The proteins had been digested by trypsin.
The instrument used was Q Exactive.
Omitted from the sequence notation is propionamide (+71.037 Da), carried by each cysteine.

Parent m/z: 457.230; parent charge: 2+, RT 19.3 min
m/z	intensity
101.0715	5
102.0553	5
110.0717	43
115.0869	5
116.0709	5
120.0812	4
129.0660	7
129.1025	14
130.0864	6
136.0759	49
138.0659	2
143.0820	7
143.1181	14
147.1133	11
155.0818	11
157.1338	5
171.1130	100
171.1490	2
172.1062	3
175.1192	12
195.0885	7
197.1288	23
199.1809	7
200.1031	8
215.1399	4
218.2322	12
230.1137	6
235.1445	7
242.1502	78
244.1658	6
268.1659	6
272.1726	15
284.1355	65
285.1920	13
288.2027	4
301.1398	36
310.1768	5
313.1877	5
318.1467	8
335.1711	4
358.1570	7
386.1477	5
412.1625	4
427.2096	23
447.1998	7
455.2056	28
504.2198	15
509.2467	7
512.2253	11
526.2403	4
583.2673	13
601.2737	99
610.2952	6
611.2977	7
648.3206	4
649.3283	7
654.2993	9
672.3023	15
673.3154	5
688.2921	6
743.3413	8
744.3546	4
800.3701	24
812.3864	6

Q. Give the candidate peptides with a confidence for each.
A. LGAAPGYHGA
Confidence: confident

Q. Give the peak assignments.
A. 110.07 (imm(H)) | 115.09 (internal-AA-28) | 129.07 (y2-18) | 136.08 (imm(Y)) | 143.08 (internal-AA) | 143.12 (a2) | 155.08 (internal-PG) | 171.11 (b2) | 195.09 (internal-HG) | 200.10 (internal-GAA) | 242.15 (b3) | 284.14 (y3) | 285.19 (a4) | 301.14 (y6(2+)) | 313.19 (b4) | 318.15 (internal-PGY) | 447.20 (y4) | 455.21 (internal-PGYH) | 504.22 (y5) | 512.23 (internal-PGYHG) | 601.27 (y6) | 743.34 (y8) | 800.37 (y9)

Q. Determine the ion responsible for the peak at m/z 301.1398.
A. Identity of m/z 301.1398: y6(2+) - the last 6 residues (PGYHGA), charge 2+.

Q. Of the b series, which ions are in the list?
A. b2, b3 and b4.

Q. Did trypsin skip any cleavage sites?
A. No site was missed.